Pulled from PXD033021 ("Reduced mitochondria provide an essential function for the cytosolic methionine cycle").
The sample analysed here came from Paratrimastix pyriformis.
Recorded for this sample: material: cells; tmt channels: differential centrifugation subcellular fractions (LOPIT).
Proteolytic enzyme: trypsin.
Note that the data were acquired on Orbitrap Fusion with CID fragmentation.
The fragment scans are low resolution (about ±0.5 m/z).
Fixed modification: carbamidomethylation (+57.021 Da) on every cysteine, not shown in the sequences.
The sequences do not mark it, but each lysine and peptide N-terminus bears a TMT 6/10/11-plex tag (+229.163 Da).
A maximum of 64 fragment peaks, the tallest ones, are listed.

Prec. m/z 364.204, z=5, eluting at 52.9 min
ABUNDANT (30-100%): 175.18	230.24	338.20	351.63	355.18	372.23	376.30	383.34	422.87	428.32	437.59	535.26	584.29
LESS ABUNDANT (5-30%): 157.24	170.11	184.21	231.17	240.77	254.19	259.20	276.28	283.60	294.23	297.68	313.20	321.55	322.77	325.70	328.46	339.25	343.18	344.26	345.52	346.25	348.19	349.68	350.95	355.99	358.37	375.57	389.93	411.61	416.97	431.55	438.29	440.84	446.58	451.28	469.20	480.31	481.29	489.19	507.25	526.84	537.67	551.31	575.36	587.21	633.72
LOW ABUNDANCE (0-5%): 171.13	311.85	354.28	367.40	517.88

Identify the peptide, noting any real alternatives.
HLAVDGDHVHMK
Reliability: 0.99

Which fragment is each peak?
- 184.21: b1++
- 240.77: b2++
- 254.19: y2++
- 276.28: b3++
- 325.70: b4++
- 351.63: y7+++
- 367.40: b1
- 372.23: y4++
- 376.30: y1
- 383.34: b5++
- 411.61: b6++
- 437.59: b10+++
- 469.20: b7++
- 480.31: b2
- 507.25: y2
- 526.84: y7++
- 537.67: b8++
- 551.31: b3
- 584.29: y8++
- 587.21: b9++

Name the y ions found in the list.
y1, y2, y4, y7 and y8.

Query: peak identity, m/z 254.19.
m/z 254.19, ion y2++, the last 2 residues (MK), charge 2+.

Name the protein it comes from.
Cell growth-regulating nucleolar protein (PAPYR_3892, A0ABQ8UN06), residues 183 to 194.

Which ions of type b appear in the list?
b1, b2, b3, b4, b5, b6, b7, b8, b9 and b10.